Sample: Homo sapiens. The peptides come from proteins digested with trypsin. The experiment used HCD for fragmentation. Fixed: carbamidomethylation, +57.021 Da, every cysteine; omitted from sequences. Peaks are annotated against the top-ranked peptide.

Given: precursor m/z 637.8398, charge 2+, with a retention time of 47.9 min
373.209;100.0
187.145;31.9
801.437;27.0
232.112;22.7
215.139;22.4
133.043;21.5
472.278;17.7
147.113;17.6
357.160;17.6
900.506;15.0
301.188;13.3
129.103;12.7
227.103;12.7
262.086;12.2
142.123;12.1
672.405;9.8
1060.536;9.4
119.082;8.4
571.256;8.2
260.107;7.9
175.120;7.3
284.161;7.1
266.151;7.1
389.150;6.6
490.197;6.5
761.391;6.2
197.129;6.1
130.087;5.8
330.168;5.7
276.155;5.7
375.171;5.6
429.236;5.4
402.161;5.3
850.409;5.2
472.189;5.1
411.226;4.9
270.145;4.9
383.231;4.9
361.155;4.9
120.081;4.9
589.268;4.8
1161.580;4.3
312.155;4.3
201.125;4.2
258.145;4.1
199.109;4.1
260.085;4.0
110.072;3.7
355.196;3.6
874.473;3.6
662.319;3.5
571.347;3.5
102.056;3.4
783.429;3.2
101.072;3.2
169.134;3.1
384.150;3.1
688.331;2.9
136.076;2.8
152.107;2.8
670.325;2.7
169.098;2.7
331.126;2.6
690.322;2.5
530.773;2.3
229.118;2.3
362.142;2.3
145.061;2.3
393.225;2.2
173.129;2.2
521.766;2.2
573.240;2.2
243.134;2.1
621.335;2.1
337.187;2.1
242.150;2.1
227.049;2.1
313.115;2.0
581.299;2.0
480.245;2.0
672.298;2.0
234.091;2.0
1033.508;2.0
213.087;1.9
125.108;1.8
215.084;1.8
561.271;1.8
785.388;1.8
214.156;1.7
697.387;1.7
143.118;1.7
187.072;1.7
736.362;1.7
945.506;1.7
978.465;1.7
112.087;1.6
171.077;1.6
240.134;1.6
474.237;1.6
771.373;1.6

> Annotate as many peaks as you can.
imm. E at 102.056; y1-H2O at 129.103; y1-NH3 at 130.087; imm. C(cam) at 133.043; y1 at 147.113; internal TV-CO at 173.129; a2 at 187.145; b2-H2O at 197.129; internal PE-CO at 199.109; internal TV at 201.125; b2 at 215.139; internal PE at 227.103; internal VE at 229.118; internal CV-CO at 232.112; internal TC-CO at 234.091; y2-H2O at 258.145; internal CV at 260.107; internal TC at 262.086; y2 at 276.155; internal VET-H2O at 312.155; internal VET at 330.168; y3-H2O at 355.196; b3-H2O at 357.160; internal TCV at 361.155; y3 at 373.209; b3 at 375.171; internal CVE at 389.150; internal VETV at 429.236; y4 at 472.278; b4 at 474.237; internal TCVE at 490.197; y9-H2O^2 at 521.766; y9^2 at 530.773; y5 at 571.347; y10^2 at 581.299; y7-H2O at 783.429; b7-H2O at 785.388; y7 at 801.437; y8 at 900.506; y9 at 1060.536; y10 at 1161.580

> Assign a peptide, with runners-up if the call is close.
ITCVETVVPEK
Chance of being right: 99%
Also possible: none close